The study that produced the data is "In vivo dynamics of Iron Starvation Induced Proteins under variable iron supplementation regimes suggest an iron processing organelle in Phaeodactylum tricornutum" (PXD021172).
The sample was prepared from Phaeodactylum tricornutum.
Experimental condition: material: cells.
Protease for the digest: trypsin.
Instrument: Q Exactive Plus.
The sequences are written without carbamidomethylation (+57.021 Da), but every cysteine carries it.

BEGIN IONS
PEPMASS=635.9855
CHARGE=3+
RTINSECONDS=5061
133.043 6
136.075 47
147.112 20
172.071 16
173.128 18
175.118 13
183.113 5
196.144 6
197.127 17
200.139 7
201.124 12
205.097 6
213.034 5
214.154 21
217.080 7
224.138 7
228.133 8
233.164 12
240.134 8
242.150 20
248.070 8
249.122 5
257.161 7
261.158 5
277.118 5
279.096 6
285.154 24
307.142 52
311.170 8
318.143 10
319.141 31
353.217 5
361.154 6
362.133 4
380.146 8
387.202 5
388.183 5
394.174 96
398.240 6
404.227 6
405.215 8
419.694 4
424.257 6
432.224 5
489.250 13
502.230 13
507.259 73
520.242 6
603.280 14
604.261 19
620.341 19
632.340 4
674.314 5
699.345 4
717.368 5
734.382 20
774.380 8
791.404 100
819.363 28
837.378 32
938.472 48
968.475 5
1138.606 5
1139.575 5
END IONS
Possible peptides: {"QLYDTFSLFGNILSCK": "very strong"}
Mods: only the fixed ones | Mass error: +0.2 ppm | Share of listed intensity explained: 84% | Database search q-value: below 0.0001 | Neutral mass: 1904.935 Da
What each peak is: Imm-C(cam) (133.043) | Imm-Y (136.075) | y1 (147.112) | internal-GN (172.071) | internal-SL-28 (173.128) | internal-SL-18 (183.113) | internal-NI-28 (200.139) | internal-SL (201.124) | internal-FG (205.097) | a2 (214.154) | internal-DT (217.080) | b2-18 (224.138) | internal-NI (228.133) | internal-LF-28 (233.164) | b2 (242.150) | internal-SC (248.070) | internal-TF (249.122) | internal-LF (261.158) | internal-YD (279.096) | internal-GNI (285.154) | y2 (307.142) | internal-FGN (319.141) | internal-LSC (361.154) | internal-YDT-18 (362.133) | internal-YDT (380.146) | b3-18 (387.202) | b3-17 (388.183) | y3 (394.174) | internal-GNIL (398.240) | b3 (405.215) | internal-LFGN (432.224) | y4-18 (489.250) | b4-18 (502.230) | y4 (507.259) | b4 (520.242) | b5-18 (603.280) | b5-17 (604.261) | y5 (620.341) | y6 (734.382) | y7-17 (774.380) | y7 (791.404) | b7-18 (837.378) | y8 (938.472) | b8 (968.475)